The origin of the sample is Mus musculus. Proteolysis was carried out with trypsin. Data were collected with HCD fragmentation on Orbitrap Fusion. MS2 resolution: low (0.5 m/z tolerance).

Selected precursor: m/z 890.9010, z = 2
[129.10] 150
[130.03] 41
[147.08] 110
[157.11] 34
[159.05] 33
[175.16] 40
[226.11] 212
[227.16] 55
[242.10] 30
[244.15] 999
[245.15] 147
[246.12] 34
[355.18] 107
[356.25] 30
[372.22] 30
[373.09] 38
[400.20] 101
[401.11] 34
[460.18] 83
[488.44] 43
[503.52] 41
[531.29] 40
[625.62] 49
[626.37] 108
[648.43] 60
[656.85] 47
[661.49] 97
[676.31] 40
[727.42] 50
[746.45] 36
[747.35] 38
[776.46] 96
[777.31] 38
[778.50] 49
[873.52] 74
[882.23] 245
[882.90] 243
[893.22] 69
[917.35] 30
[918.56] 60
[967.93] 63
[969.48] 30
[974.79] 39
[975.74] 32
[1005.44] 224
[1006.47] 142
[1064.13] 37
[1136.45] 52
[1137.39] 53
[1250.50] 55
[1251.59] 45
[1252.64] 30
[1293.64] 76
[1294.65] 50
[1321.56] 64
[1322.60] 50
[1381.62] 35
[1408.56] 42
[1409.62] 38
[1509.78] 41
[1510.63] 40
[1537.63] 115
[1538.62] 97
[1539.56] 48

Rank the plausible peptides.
{"RGWPETYDMNASEPK": "99%"}

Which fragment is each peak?
129.10 → a1 or y1-18
147.08 → y1
159.05 → imm(W)
226.11 → y2-18
244.15 → y2
355.18 → y3-18
372.22 → a3
373.09 → y3
400.20 → b3
401.11 → b3 iso1
460.18 → y4
531.29 → y5
626.37 → b5
661.49 → b11^2
727.42 → b6
776.46 → y7
777.31 → y7 iso1
1005.44 → b8
1006.47 → b8 iso1
1136.45 → b9
1137.39 → y10-18
1250.50 → b10
1251.59 → b10 iso1
1293.64 → a11
1321.56 → b11
1322.60 → b11 iso1
1381.62 → y12
1408.56 → b12
1409.62 → b12 iso1
1537.63 → b13
1538.62 → b13 iso1

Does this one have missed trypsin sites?
After R1; 1 in total.

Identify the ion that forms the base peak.
m/z 244.15 = y2; the last 2 residues (PK), charge 1+.

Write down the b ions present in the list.
b3, b5, b6, b8, b9, b10, b11, b12 and b13.